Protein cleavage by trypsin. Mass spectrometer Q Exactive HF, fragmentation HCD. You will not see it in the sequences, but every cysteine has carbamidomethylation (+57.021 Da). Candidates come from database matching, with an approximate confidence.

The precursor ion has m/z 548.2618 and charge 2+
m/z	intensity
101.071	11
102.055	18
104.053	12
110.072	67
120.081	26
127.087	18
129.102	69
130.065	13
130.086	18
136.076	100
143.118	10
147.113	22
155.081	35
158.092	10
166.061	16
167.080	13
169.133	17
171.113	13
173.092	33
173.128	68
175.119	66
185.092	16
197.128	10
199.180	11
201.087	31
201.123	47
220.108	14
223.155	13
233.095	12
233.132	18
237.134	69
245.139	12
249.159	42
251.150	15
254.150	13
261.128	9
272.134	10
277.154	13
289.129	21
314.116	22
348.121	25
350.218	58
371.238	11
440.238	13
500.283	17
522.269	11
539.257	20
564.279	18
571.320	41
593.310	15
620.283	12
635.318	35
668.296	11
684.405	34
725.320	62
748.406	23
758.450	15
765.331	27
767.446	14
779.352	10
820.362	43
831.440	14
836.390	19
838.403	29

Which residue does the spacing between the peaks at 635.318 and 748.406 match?
The separation is 113.088, consistent with leucine or isoleucine (L/I) at residue mass 113.084.

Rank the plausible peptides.
AEM(+15.99)LAELM(+15.99)R 99%

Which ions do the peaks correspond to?
- y1, 175.119
- y4, 564.279
- y5, 635.318
- y6, 748.406
- b2, 201.087
- b3, 348.121
- y1-NH3, 158.092
- y3-CH4SO, 371.238
- y4-CH4SO, 500.283
- y5-CH4SO, 571.320
- y6-CH4SO, 684.405
- y7-CH4SO, 831.440
- a2, 173.092
- p-H2O²⁺, 539.257
- imm(E), 102.055
- imm(M), 104.053

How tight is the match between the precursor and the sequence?
Theoretical m/z = 548.2623, thus error = -0.9 ppm.